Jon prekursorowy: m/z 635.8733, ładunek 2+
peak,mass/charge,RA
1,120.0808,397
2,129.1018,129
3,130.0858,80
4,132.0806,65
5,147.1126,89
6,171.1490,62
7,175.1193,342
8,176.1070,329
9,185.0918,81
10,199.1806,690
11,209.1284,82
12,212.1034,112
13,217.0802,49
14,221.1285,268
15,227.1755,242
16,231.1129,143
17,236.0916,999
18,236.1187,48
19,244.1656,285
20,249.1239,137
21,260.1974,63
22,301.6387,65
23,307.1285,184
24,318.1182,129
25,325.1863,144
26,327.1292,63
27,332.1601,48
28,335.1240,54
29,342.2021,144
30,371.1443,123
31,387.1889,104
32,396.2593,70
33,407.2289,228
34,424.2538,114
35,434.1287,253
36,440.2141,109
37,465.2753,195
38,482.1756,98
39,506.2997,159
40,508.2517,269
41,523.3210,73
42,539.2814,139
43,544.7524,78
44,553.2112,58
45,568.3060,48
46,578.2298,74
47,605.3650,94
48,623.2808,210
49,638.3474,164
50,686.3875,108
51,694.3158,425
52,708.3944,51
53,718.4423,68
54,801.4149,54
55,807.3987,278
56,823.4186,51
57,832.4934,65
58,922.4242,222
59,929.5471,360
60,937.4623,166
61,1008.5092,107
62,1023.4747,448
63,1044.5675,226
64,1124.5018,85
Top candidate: LLDPNLVVYPK (prob. 0.99)
Modifications: none
Chemical formula: C61H99N13O16
Monoisotopic mass: 1269.7333 Da
Mass error: -1.0 ppm
Explained intensity: 34%
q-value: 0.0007
Precursor neutral mass: 1269.732 Da
Marked peaks:
y1-H2O 129.10
y1-NH3 130.09
y1 147.11
a2 199.18
b2 227.18
y2 244.17
PNL internal 325.19
DPN internal 327.13
b3 342.20
y3 407.23
PNLV internal 424.25
LDPN internal 440.21
y8^2+ 465.28
y4 506.30
PNLVV internal 523.32
y5 605.37
PNLVVY internal 686.39
y6 718.44
y7 832.49
y8 929.55
y9 1044.57

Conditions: Proteins were subjected to digestion with trypsin. Fragmentation was carried out by HCD, with Q Exactive HF as the instrument.